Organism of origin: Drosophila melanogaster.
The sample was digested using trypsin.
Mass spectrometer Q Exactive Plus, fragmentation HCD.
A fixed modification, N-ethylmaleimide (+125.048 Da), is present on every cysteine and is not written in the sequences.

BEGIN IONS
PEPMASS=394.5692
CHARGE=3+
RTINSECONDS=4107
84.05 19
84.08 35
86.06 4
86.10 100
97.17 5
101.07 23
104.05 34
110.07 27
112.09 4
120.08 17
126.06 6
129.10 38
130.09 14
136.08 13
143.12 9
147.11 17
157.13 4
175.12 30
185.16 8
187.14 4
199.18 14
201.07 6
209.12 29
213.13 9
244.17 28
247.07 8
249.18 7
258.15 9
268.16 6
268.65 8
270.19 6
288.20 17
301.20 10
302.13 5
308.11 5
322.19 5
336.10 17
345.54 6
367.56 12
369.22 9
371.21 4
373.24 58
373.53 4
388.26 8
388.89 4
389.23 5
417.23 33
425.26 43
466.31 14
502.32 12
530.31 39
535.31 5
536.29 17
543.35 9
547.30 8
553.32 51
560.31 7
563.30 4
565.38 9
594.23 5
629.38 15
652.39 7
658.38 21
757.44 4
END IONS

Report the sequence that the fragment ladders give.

Since the precursor at m/z 394.5692 has charge 3+, its neutral mass is 1180.686 Da.

y ions, from the C-terminus, starting at water plus a proton (19.018):
y1 175.12: +156.10 = R
y2 288.20: +113.08 = L/I
y3 425.26: +137.06 = H
y4 553.32: +128.06 = Q
y5 652.39: +99.07 = V
Final y -> MH+: 529.30 = a gap of unknown composition

b ions, from the N-terminus, starting at a proton (1.007):
b2 270.19: +269.18 = a gap that fits L/I + R (order open)
b3 417.23: +147.04 = M(+15.99)
b4 530.31: +113.08 = L/I
b5 629.38: +99.07 = V
b6 757.44: +128.06 = Q
Interval from the last b ion to the full peptide (MH+ less H2O): 406.24 = a gap of unknown composition

Putting the steps together: [269.18 Da]M(+15.99)LVQHLR. This is not a full sequence. L = Leu or Ile.

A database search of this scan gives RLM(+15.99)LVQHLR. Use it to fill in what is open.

RL weighs 269.185, for the gap of 269.18.
Whole peptide: calculated 1180.686 Da, measured 1180.686.

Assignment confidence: confident, 99%
Labelled peaks: imm. L/I = 86.10, precursor-64^3+ = 373.24, y4 = 553.32, y3 = 425.26, b4 = 530.31, imm. M = 104.05, b3 = 417.23, y1 = 175.12, b3^2+ = 209.12, imm. H = 110.07, imm. Q = 101.07, imm. Q-17 = 84.05, y2 = 288.20, y4-17 = 536.29, b5 = 629.38, b4-64 = 466.31, a4 = 502.32, y3^2+ = 213.13, b5-64 = 565.38, y4-17^2+ = 268.65, y5 = 652.39, b2 = 270.19, a3 = 389.23, y4-18 = 535.31, precursor-17^3+ = 388.89, b6 = 757.44, imm. R-17 = 112.09